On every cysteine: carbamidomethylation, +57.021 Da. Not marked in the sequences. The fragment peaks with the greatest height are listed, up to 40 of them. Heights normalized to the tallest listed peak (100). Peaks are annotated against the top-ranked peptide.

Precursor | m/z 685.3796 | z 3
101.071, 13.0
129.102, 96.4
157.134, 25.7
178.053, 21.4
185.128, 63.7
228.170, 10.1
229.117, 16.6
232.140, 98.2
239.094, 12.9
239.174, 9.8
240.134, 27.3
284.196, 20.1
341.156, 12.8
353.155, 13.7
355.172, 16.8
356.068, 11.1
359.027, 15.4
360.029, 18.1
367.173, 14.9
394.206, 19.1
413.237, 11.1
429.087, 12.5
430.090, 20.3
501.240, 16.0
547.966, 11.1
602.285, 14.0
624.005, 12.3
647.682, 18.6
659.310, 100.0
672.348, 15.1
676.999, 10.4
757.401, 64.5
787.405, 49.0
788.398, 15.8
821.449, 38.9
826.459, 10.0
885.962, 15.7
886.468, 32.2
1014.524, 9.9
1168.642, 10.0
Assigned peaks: 232.140 y2+ +GR, 501.240 y5+ +GPD, 602.285 y6+ +T, 659.310 y7+ +G, 787.405 y8+ +K, 394.206 y8++, 886.468 y9+ +V, 1014.524 y10+ +Q, 672.348 y13++ +DLT, 757.401 y15++ +GI, 821.449 y16++ +K, 885.962 y17++ +E, 624.005 y18+++ +V, 647.682 y19+++ +A, 185.128 b2+ +LA, 284.196 b3+ +V, 413.237 b4+ +E, 826.459 b8+, 1168.642 b11+ +LTQ, 157.134 a2+, 228.170 internal VK, 229.117 internal VE, 101.071 imm Q
Proposed peptides:
  LAVEKGIDLTQVKGTGPDGR - 99%
Mods: none | Formula: C88H152N26O30 | Monoisotopic mass: 2053.1168 Da | Error: +0.1 ppm | Bond coverage: 14 of 19 | Protein's organism: Homo sapiens

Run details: The sample comes from Homo sapiens. Experimental condition: material: ejaculated spermatozoa. The enzyme used for digestion was trypsin. Dissociation method: HCD.